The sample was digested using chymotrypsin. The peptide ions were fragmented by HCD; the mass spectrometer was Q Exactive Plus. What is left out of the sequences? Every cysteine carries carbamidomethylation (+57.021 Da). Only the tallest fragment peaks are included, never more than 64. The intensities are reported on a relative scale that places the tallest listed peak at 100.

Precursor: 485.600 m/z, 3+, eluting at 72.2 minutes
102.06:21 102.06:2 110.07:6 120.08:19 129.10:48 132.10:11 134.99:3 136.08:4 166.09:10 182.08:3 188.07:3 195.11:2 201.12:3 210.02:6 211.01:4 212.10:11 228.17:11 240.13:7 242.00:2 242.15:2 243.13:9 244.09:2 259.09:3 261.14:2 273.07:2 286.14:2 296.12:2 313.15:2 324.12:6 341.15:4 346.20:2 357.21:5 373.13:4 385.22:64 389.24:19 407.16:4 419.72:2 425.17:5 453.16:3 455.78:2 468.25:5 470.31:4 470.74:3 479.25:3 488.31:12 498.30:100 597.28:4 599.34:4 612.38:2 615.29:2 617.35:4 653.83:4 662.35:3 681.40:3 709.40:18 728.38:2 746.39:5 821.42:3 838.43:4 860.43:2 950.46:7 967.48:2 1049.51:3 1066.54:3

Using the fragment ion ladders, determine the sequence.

Precursor record: m/z 485.600 | charge 3+ | neutral mass 1453.778 Da.

y series (read from the C-terminus; start 19.018, water plus a proton):
y1 132.10: +113.08 = L/I
y2 261.14: +129.04 = E
y3 389.24: +128.10 = K
y4 488.31: +99.07 = V
y5 617.35: +129.04 = E
y6 746.39: +129.04 = E
y7 860.43: +114.04 = N
End of the y ladder to MH+: 594.36 = an unread stretch

Take a proton (1.007) as the start and read the b series from the N-terminus:
b(n) 385.22: +384.21 = an unread stretch
b(n) 498.30: +113.08 = L/I
b(n) 709.40: +211.10 = possibly N + P (order not shown)
b(n) 838.43: +129.03 = E
b(n) 967.48: +129.05 = E
b(n) 1066.54: +99.06 = V
Beyond the last b ion, up to the whole peptide (MH+, less water): 370.23 = an unread stretch

Given the precursor mass, the b ion at 498.30 and the y ion at 860.43 break bonds that are 97.06 apart: P

Partial sequence: <384.21>LPNEEVKEL. L = Leu or Ile.

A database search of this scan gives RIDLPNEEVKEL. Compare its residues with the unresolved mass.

The gap of 384.21 is RID, calculated 384.212.
The peptide's calculated mass is 1453.778 Da.

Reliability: 99%
Peak annotations:
102.06 Imm-E
132.10 y1
212.10 internal-PN
228.17 internal-VK
243.13 y2-18
244.09 internal-NE
259.09 internal-EE
261.14 y2
341.15 internal-PNE
357.21 internal-EVK
373.13 internal-NEE
385.22 b3
389.24 y3
419.72 b7^2+
470.31 a4
470.74 y8-17^2+
479.25 y8^2+
488.31 y4
498.30 b4
599.34 y5-18
617.35 y5
653.83 b11-17^2+
662.35 b11^2+
681.40 a6
709.40 b6
728.38 y6-18
746.39 y6
821.42 b7-17
838.43 b7
860.43 y7
950.46 b8-17
967.48 b8
1066.54 b9